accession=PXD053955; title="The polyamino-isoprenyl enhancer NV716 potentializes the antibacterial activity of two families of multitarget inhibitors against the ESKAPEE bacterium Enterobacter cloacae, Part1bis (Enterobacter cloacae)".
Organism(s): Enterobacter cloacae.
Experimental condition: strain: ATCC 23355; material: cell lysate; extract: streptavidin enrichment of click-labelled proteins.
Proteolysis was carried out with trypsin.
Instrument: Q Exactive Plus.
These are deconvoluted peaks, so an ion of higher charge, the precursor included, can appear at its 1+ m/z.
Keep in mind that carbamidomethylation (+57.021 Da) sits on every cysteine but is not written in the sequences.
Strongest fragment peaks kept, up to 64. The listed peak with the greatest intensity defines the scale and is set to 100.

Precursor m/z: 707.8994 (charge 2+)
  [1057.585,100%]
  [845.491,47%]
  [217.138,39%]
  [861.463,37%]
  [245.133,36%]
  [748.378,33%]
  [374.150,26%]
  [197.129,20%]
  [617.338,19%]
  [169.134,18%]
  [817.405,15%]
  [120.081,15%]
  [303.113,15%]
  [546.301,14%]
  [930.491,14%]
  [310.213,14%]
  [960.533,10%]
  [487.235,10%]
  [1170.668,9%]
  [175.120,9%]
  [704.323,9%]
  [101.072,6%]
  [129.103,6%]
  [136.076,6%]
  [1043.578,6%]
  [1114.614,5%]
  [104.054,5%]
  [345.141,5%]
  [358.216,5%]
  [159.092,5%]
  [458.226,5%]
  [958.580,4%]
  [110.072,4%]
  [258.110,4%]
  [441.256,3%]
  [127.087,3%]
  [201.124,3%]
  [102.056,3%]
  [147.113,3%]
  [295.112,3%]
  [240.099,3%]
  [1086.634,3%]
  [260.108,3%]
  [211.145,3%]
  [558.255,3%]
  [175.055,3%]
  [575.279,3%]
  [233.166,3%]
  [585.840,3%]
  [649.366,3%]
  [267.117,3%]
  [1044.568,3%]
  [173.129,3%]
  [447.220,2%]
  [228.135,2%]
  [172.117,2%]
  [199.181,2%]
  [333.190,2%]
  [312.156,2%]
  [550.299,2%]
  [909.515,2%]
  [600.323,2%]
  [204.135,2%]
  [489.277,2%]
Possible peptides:
1) MILPVIMAGGVGTR	99%
Molecular formula: C62H111N17O16S2
Calculated mass: 1413.7836 Da
Matched intensity: 59%
Bonds covered: 10 of 13
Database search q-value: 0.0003
From protein: mannose-1-phosphate guanylyltransferase (HWQ14_12995, A0A7H8UFG3)
Location: 1-14
Observed mass: 1413.784 Da
Interpreted peaks:
  [1057.585,100%] y11
  [845.491,47%] n/a
  [217.138,39%] a2
  [861.463,37%] y9
  [245.133,36%] b2
  [748.378,33%] y8
  [374.150,26%] n/a
  [197.129,20%] int. PV
  [617.338,19%] y7
  [169.134,18%] int. PV-CO
  [817.405,15%] n/a
  [120.081,15%] n/a
  [303.113,15%] n/a
  [546.301,14%] y6
  [930.491,14%] n/a
  [310.213,14%] int. LPV
  [960.533,10%] y10
  [487.235,10%] n/a
  [1170.668,9%] y12
  [175.120,9%] y1
  [704.323,9%] n/a
  [101.072,6%] n/a
  [129.103,6%] n/a
  [136.076,6%] n/a
  [1043.578,6%] n/a
  [1114.614,5%] n/a
  [104.054,5%] immonium M
  [345.141,5%] n/a
  [358.216,5%] b3
  [159.092,5%] n/a
  [458.226,5%] n/a
  [958.580,4%] n/a
  [110.072,4%] n/a
  [258.110,4%] n/a
  [441.256,3%] int. PVIM
  [127.087,3%] n/a
  [201.124,3%] n/a
  [102.056,3%] n/a
  [147.113,3%] n/a
  [295.112,3%] n/a
  [240.099,3%] n/a
  [1086.634,3%] n/a
  [260.108,3%] int. MAG
  [211.145,3%] int. LP
  [558.255,3%] n/a
  [175.055,3%] n/a
  [575.279,3%] n/a
  [233.166,3%] n/a
  [585.840,3%] y12++
  [649.366,3%] n/a
  [267.117,3%] n/a
  [1044.568,3%] n/a
  [173.129,3%] n/a
  [447.220,2%] n/a
  [228.135,2%] n/a
  [172.117,2%] n/a
  [199.181,2%] n/a
  [333.190,2%] y3
  [312.156,2%] n/a
  [550.299,2%] n/a
  [909.515,2%] n/a
  [600.323,2%] n/a
  [204.135,2%] n/a
  [489.277,2%] y5